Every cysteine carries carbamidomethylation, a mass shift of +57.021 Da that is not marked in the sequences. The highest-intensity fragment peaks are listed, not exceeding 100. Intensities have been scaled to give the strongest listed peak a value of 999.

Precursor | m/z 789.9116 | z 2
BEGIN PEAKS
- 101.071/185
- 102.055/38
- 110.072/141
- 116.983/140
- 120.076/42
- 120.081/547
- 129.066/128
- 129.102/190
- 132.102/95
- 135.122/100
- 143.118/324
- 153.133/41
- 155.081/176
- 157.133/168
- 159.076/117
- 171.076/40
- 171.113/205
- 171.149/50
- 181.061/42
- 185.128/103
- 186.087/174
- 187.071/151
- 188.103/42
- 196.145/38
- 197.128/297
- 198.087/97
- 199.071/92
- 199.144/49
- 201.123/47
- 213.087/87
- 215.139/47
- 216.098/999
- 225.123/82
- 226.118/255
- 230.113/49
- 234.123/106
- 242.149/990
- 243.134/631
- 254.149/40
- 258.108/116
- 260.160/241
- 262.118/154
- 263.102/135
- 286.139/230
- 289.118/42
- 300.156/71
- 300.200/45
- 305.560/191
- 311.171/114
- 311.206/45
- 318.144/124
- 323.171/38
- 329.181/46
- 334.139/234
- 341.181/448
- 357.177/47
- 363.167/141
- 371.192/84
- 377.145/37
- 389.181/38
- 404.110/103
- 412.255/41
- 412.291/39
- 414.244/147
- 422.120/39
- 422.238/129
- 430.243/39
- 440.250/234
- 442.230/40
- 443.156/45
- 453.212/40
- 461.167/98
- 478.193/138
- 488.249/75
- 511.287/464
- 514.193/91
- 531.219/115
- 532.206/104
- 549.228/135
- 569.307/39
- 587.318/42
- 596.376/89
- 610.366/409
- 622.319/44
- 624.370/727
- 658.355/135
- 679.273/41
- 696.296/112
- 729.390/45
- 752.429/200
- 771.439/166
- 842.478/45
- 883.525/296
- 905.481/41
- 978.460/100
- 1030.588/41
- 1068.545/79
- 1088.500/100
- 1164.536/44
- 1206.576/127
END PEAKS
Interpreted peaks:
y1+ 132.102
y2+ 260.160
y8+ 883.525
y9+ 1030.588
b2+ 216.098
b3+ 363.167
b4+ 478.193
b5+ 549.228
b6+ 696.296
b11+ 1206.576
y2-H2O+ 242.149
y2-NH3+ 243.134
b2-H2O+ 198.087
b2-NH3+ 199.071
b4-NH3+ 461.167
b5-H2O+ 531.219
b5-NH3+ 532.206
b6-NH3+ 679.273
a2+ 188.103
internal FDA 334.139
internal PDK 341.181
internal NFD 377.145
internal VAIQ 412.255
internal KVAI 412.291
internal PDKV 440.250
internal FPDK 488.249
internal PDKVA 511.287
internal PDKVAI 624.370
imm. Q 101.071
imm. F 120.081
Call: TNFDAFPDKVAIQL (0.99)
Theoretical neutral mass: 1577.8090 Da
Cleavages seen: 8 of 13
Peptide ends: one end was not made by the enzyme
Residues whose order the peaks leave open: T1-N2, P7-A11

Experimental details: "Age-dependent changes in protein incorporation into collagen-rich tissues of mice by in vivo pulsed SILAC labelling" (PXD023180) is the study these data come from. Taxonomy: Mus musculus. Sample details: treatment: pulsed SILAC heavy lysine diet. Digest: trypsin. Spectra were acquired by HCD fragmentation.